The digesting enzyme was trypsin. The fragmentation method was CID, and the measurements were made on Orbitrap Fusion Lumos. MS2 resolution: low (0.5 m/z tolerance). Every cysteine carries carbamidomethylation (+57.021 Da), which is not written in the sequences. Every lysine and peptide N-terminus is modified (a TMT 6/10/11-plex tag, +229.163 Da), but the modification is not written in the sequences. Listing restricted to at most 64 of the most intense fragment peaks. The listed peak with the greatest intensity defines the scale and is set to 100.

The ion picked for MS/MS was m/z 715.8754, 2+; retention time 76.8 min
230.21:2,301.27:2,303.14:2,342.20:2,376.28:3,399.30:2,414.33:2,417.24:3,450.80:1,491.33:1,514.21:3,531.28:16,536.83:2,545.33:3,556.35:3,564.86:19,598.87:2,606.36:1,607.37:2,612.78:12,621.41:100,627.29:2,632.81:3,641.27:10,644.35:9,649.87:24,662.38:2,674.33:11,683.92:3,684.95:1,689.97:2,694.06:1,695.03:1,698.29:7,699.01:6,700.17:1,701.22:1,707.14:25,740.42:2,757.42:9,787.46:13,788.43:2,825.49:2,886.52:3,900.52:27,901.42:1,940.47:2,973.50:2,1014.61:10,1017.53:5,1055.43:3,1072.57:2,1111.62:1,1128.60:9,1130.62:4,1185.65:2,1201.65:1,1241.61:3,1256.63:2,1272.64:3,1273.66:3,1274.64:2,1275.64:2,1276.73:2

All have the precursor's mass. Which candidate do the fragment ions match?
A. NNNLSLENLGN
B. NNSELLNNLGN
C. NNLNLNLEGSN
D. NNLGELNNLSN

Candidate B. The matched b and y ions number 7 for A, 14 for B, 3 for C and 3 for D.

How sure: 0.99
Peaks accounted for:
ion	m/z
y3	303.14
y4	417.24
y5	531.28
y6	644.35
y7	757.42
y8	886.52
y9	973.50
b3	545.33
b4	674.33
b5	787.46
b6	900.52
b7	1014.61
b8	1128.60
b9	1241.61
y5-17	514.21
prec-18^2	707.14
b5 M+1	788.43
b6 M+1	901.42